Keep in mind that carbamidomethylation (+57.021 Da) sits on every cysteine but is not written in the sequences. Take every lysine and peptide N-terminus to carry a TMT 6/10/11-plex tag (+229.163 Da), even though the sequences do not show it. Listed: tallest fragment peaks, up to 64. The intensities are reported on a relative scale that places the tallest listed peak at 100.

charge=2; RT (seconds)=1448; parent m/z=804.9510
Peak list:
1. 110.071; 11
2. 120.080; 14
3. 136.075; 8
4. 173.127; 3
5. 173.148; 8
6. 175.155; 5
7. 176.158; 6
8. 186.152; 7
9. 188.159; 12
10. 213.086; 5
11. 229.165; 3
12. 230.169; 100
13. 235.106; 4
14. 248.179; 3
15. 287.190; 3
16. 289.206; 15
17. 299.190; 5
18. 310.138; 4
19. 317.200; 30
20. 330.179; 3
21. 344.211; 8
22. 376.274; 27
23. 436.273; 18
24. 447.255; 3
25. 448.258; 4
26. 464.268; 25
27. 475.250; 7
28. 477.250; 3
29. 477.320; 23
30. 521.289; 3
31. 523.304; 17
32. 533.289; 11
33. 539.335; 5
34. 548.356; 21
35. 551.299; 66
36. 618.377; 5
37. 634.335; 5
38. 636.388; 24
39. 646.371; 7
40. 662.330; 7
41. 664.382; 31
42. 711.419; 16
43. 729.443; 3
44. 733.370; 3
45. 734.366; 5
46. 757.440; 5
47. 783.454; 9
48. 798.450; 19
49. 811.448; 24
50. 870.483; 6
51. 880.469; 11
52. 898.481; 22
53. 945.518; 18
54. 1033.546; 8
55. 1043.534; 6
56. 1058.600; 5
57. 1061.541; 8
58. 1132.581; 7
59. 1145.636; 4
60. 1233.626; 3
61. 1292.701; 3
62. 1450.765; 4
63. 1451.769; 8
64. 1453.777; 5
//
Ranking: {"SFSIFSYATK": 0.99}
Formula: C71[13C]8H119N13[15N]2O20; Mass error: -5.6 ppm; Cleavages seen: 9 of 9; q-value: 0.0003; Measured neutral mass: 1607.887 Da; Residues whose order the peaks leave open: none
Assignments: 230.17 tag ion; 551.30 b3; 664.38 b4; 317.20 b1; 376.27 y1; 464.27 b2; 636.39 a4; 811.45 b5; 477.32 y2; 898.48 b6; 548.36 y3; 798.45 y5; 945.52 y6; 436.27 a2; 523.30 a3; 711.42 y4; 289.21 a1; 120.08 imm F; 533.29 b3-H2O; 880.47 b6-H2O; 783.45 a5; 136.08 imm Y; 1033.55 a7; 1061.54 b7; 646.37 b4-H2O; 1132.58 b8; 1043.53 b7-H2O; 870.48 a6; 1058.60 y7; 235.11 int FS; 1145.64 y8; 1292.70 y9; 521.29 y7-NH3²⁺; 1233.63 b9

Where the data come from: They suggest casein labelled with tandem mass tags (TMT) and measured in four runs, possibly as a method or standard test. Enzymatic digestion was performed using trypsin. The peptide ions were fragmented by HCD.